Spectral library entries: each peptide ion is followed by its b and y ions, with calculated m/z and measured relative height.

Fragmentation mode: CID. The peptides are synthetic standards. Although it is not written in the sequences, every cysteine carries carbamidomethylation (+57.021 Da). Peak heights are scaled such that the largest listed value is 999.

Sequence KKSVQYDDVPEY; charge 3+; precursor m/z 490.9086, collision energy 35
- (182.081, 114) <y1>
- (222.152, 1) <b4++>
- (257.197, 1) <b2>
- (286.182, 3) <b5++>
- (311.124, 8) <y2>
- (344.229, 2) <b3>
- (408.177, 100) <y3>
- (425.227, 5) <b7++>
- (443.298, 2) <b4>
- (507.245, 2) <y4>
- (532.275, 264) <b9++>
- (571.356, 2) <b5>
- (580.801, 40) <b10++>
- (622.272, 17) <y5>
- (645.322, 999) <b11++>
- (734.420, 1) <b6>
- (737.299, 1) <y6>
- (849.446, 1) <b7>
- (900.362, 1) <y7>
- (964.473, 1) <b8>
- (1063.542, 1) <b9>

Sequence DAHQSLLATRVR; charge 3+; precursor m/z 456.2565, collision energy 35
- (175.119, 49) <y1>
- (187.071, 19) <b2>
- (215.648, 7) <y3++>
- (266.172, 72) <y4++>
- (270.114, 3) <b5++>
- (274.187, 22) <y2>
- (301.690, 41) <y5++>
- (324.130, 202) <b3>
- (326.656, 17) <b6++>
- (358.232, 96) <y6++>
- (414.774, 83) <y7++>
- (430.288, 257) <y3>
- (452.189, 14) <b4>
- (469.241, 8) <b9++>
- (522.320, 999) <y9++>
- (531.336, 29) <y4>
- (539.221, 34) <b5>
- (547.291, 88) <b10++>
- (590.849, 629) <y10++>
- (596.825, 87) <b11++>
- (602.373, 46) <y5>
- (626.368, 423) <y11++>
- (652.305, 30) <b6>
- (715.457, 18) <y6>
- (765.389, 58) <b7>
- (828.541, 3) <y7>
- (836.426, 5) <b8>
- (937.474, 1) <b9>
- (1093.575, 1) <b10>

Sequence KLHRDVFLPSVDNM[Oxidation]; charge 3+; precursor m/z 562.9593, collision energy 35
- (166.053, 30) <y1>
- (242.186, 10) <b2>
- (268.177, 5) <b4++>
- (280.096, 73) <y2>
- (325.690, 12) <b5++>
- (375.224, 18) <b6++>
- (379.245, 20) <b3>
- (395.123, 74) <y3>
- (448.759, 76) <b7++>
- (494.192, 15) <y4>
- (505.301, 534) <b8++>
- (553.827, 155) <b9++>
- (581.224, 4) <y5>
- (597.343, 103) <b10++>
- (646.877, 749) <b11++>
- (650.373, 6) <b5>
- (678.276, 133) <y6>
- (704.391, 572) <b12++>
- (723.346, 11) <y12++>
- (749.442, 9) <b6>
- (761.412, 999) <b13++>
- (779.888, 26) <y13++>
- (791.360, 17) <y7>
- (896.510, 8) <b7>
- (938.429, 1) <y8>
- (1009.594, 32) <b8>
- (1037.497, 1) <y9>
- (1193.679, 1) <b10>

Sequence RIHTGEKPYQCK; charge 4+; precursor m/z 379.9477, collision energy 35
- (136.422, 26) <b3+++>
- (147.113, 27) <y1>
- (154.075, 2) <y2++>
- (170.105, 1) <b4+++>
- (204.129, 101) <b3++>
- (218.105, 5) <y3++>
- (254.653, 34) <b4++>
- (270.192, 90) <b2>
- (274.824, 8) <b7+++>
- (275.143, 8) <y6+++>
- (283.164, 9) <b5++>
- (307.143, 56) <y2>
- (307.175, 56) <b8+++>
- (318.157, 2) <y7+++>
- (337.164, 9) <y8+++>
- (348.163, 355) <y5++>
- (404.216, 166) <b10+++>
- (407.251, 164) <b3>
- (411.733, 55) <b7++>
- (412.210, 55) <y6++>
- (416.533, 13) <y10+++>
- (435.202, 59) <y3>
- (457.559, 999) <b11+++>
- (476.731, 29) <y7++>
- (505.242, 222) <y8++>
- (508.299, 3) <b4>
- (541.791, 17) <b9++>
- (555.766, 243) <y9++>
- (565.320, 3) <b5>
- (598.265, 112) <y4>
- (605.820, 41) <b10++>
- (624.296, 3) <y10++>
- (680.838, 1) <y11++>
- (694.363, 11) <b6>
- (695.318, 81) <y5>
- (822.458, 1) <b7>
- (823.413, 4) <y6>
- (952.456, 1) <y7>
- (1009.477, 1) <y8>

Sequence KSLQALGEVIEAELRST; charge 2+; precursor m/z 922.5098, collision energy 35
- (329.218, 27) <b3>
- (363.199, 28) <y3>
- (414.235, 13) <b8++>
- (457.277, 19) <b4>
- (459.748, 5) <y8++>
- (476.283, 237) <y4>
- (509.282, 3) <y9++>
- (520.311, 1) <b10++>
- (528.314, 50) <b5>
- (584.832, 4) <b11++>
- (602.314, 2) <y11++>
- (605.325, 98) <y5>
- (620.351, 9) <b12++>
- (641.398, 149) <b6>
- (676.362, 326) <y6>
- (684.872, 5) <b13++>
- (694.375, 8) <y13++>
- (698.420, 37) <b7>
- (741.414, 12) <b14++>
- (758.404, 6) <y14++>
- (805.405, 287) <y7>
- (814.946, 4) <y15++>
- (819.465, 164) <b15++>
- (827.462, 120) <b8>
- (858.462, 4) <y16++>
- (862.981, 221) <b16++>
- (918.489, 1) <y8>
- (926.531, 34) <b9>
- (1017.557, 326) <y9>
- (1039.615, 132) <b10>
- (1146.600, 168) <y10>
- (1168.657, 137) <b11>
- (1203.622, 999) <y11>
- (1239.694, 63) <b12>
- (1316.706, 378) <y12>
- (1368.737, 137) <b13>
- (1387.743, 312) <y13>
- (1481.821, 38) <b14>
- (1515.801, 90) <y14>
- (1628.885, 60) <y15>
- (1637.922, 1) <b15>
- (1715.917, 85) <y16>
- (1724.954, 1) <b16>

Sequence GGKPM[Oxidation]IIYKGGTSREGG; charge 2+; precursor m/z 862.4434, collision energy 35
- (262.103, 24) <y3>
- (340.198, 24) <b4>
- (418.204, 20) <y4>
- (424.715, 19) <y9++>
- (487.233, 51) <b5>
- (505.237, 32) <y5>
- (506.246, 46) <y10++>
- (562.788, 30) <y11++>
- (600.317, 145) <b6>
- (606.284, 113) <y6>
- (619.330, 87) <y12++>
- (663.306, 169) <y7>
- (692.848, 30) <y13++>
- (713.401, 133) <b7>
- (720.327, 860) <y8>
- (731.895, 90) <b14++>
- (741.375, 999) <y14++>
- (796.417, 273) <b15++>
- (805.422, 199) <y15++>
- (824.927, 75) <b16++>
- (833.933, 21) <y16++>
- (848.422, 320) <y9>
- (876.465, 56) <b8>
- (1004.560, 59) <b9>
- (1011.485, 614) <y10>
- (1061.581, 21) <b10>
- (1124.569, 290) <y11>
- (1219.650, 21) <b12>
- (1237.654, 126) <y12>
- (1306.682, 30) <b13>
- (1384.689, 54) <y13>
- (1481.742, 188) <y14>

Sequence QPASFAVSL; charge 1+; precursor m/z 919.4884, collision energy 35
- (297.156, 22) <b3>
- (318.202, 15) <y3>
- (384.188, 17) <b4>
- (389.239, 9) <y4>
- (531.256, 66) <b5>
- (536.308, 27) <y5>
- (602.293, 244) <b6>
- (623.340, 32) <y6>
- (694.377, 29) <y7>
- (701.362, 999) <b7>
- (788.394, 355) <b8>
- (791.430, 34) <y8>

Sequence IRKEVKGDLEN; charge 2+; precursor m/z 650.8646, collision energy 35
- (262.103, 9) <y2>
- (270.192, 38) <b2>
- (338.169, 1) <y6++>
- (375.187, 29) <y3>
- (377.750, 16) <b6++>
- (398.287, 45) <b3>
- (406.261, 5) <b7++>
- (452.225, 2) <y8++>
- (463.775, 91) <b8++>
- (490.214, 20) <y4>
- (516.272, 5) <y9++>
- (520.317, 242) <b9++>
- (527.330, 125) <b4>
- (547.236, 28) <y5>
- (584.838, 999) <b10++>
- (594.323, 174) <y10++>
- (626.398, 115) <b5>
- (675.331, 56) <y6>
- (754.493, 252) <b6>
- (774.399, 85) <y7>
- (811.515, 30) <b7>
- (903.442, 22) <y8>
- (926.542, 197) <b8>
- (1031.537, 51) <y9>
- (1039.626, 55) <b9>
- (1168.668, 12) <b10>